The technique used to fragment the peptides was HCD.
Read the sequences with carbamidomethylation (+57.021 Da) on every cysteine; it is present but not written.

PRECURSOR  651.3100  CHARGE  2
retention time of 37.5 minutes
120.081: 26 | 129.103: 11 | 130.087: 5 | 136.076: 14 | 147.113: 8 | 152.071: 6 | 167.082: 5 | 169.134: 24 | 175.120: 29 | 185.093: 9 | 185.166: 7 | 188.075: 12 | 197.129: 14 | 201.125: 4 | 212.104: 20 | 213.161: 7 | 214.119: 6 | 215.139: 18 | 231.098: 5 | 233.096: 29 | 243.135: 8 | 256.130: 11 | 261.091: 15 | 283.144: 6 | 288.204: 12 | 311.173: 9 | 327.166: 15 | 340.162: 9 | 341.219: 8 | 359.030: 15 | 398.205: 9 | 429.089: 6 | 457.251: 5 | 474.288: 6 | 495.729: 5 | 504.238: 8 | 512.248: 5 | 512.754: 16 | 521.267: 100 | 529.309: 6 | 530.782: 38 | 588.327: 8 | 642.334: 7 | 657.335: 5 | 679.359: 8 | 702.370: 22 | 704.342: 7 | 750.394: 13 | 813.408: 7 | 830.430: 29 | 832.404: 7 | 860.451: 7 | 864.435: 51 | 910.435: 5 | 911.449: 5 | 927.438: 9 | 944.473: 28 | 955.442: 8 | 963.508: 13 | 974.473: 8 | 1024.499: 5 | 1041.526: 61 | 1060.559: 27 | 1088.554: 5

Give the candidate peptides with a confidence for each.
MEPNQNNWLR - 0.99

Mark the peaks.
y(1)+: 175.120
int(PN): 212.104
a(2)+: 233.096
b(2)+: 261.091
y(2)+: 288.204
int(PNQ): 340.162
y(3)+: 474.288
y(8)-NH3++: 512.754
y(8)++: 521.267
y(4)+: 588.327
y(5)+: 702.370
y(6)-NH3+: 813.408
y(6)+: 830.430
y(7)-NH3+: 927.438
y(7)+: 944.473
y(8)-NH3+: 1024.499
y(8)+: 1041.526

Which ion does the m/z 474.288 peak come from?
Assignment for m/z 474.288: y(3)+, i.e. the last 3 residues (WLR), charge 1+.

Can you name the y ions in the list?
y1, y2, y3, y4, y5, y6, y7 and y8.

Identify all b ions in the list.
b2.

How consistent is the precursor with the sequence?
The mass error is +5.5 ppm, as the calculated m/z is 651.3064.